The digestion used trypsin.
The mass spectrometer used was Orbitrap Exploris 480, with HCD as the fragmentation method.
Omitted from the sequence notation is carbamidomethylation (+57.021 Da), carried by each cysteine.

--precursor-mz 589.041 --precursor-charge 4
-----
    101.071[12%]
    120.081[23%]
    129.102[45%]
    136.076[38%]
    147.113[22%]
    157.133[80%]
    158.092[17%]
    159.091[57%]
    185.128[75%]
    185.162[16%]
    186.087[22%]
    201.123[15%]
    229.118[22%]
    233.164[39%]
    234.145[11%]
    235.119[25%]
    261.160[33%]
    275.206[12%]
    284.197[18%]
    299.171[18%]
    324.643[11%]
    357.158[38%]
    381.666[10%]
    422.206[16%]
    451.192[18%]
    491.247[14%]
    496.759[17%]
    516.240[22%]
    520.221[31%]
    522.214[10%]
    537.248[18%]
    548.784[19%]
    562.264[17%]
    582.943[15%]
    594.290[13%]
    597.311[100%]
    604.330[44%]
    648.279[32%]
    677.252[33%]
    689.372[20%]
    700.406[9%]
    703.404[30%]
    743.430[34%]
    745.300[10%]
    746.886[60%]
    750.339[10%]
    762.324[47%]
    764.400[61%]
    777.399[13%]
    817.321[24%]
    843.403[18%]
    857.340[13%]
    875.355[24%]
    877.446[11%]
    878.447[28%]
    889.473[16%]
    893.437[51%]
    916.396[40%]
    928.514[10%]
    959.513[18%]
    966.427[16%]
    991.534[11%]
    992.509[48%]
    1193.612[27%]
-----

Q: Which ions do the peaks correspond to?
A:
147.113  y(1)
275.206  y(2)
743.430  y(6)
959.513  y(8)
548.784  y(9)++
1193.612  y(10)
597.311  y(10)++
689.372  y(12)++
746.886  y(13)++
357.158  b(3)
520.221  b(4)
648.279  b(5)
762.324  b(6)
129.102  y(1)-H2O
745.300  b(6)-NH3
451.192  int(PHTD)
101.071  immonium Q
136.076  immonium Y

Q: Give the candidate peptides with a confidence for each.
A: CPVYQNVDALPHTDPEEIKK
Reliability: almost certain
Likely interfering peptide: AIVEGINM[Oxidation]VSK, charge 2, m/z 588.82; its peaks: b(2) 185.128, y(2) 234.145, b(3) 284.197, y(5) 594.290, y(7) 764.400, y(8) 893.437, y(9) 992.509